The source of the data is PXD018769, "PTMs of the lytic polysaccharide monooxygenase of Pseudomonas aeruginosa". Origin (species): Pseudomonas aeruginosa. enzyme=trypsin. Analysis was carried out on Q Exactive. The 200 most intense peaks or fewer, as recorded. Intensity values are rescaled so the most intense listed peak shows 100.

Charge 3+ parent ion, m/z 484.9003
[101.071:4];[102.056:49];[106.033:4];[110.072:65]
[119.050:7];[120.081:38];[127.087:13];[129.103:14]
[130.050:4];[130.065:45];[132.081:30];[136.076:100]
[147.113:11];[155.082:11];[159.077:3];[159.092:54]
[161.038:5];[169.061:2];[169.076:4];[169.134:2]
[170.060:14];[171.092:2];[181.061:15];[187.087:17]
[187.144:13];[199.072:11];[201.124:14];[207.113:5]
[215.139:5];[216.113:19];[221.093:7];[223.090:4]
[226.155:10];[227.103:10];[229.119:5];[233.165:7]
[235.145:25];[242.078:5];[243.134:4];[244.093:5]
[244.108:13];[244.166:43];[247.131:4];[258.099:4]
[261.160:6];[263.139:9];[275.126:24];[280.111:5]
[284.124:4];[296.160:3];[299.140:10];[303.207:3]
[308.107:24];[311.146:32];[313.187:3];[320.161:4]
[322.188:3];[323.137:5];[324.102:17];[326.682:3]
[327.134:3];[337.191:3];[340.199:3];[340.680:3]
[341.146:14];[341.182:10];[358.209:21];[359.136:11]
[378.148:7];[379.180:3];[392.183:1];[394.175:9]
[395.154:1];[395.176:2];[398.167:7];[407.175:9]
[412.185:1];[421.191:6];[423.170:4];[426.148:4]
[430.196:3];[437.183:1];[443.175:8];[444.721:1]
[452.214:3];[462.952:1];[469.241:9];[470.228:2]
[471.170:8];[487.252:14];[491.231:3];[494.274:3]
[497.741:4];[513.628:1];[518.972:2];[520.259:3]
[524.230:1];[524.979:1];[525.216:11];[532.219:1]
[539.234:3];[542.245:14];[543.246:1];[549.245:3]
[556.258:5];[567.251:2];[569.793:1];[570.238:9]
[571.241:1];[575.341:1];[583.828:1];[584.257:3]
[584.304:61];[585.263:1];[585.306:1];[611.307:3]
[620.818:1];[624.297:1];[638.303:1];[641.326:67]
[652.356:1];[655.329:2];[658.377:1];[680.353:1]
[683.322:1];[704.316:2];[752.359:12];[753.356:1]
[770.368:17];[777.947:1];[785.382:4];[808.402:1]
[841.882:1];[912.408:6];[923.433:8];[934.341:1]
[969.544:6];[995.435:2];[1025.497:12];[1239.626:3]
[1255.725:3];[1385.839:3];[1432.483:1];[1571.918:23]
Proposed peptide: VYGCFLEGPENPK
P(correct): 99%
Error: +2.5 ppm
Protein match: Chitin-binding protein CbpD (cbpD, Q9I589)
Position in protein: 36-48
Taxon: Pseudomonas aeruginosa
Order not shown by the fragments: V1-Y2
Fragment annotation:
mz,ion
102.056,imm. E
120.081,imm. F
129.103,y1-H2O
136.076,imm. Y
147.113,y1
226.155,y2-H2O
235.145,a2
244.166,y2
263.139,b2
284.124,int(EGP)
308.107,int(GCF)
320.161,b3
323.137,int(PEN-H2O)
324.102,int(YGC)
340.199,y3-H2O
341.146,int(PEN)
341.182,y3-NH3
358.209,y3
395.176,a4
398.167,int(GPEN)
421.191,int(GCFL)
423.170,b4
469.241,y4-H2O
470.228,y4-NH3
471.170,int(YGCF)
487.252,y4
542.245,a5
543.246,a5 isotope
570.238,b5
571.241,b5 isotope
584.304,y5
585.306,y5 isotope
624.297,y6-NH3
641.326,y6
655.329,a6
683.322,b6
752.359,y7-H2O
753.356,y7-H2O isotope
770.368,y7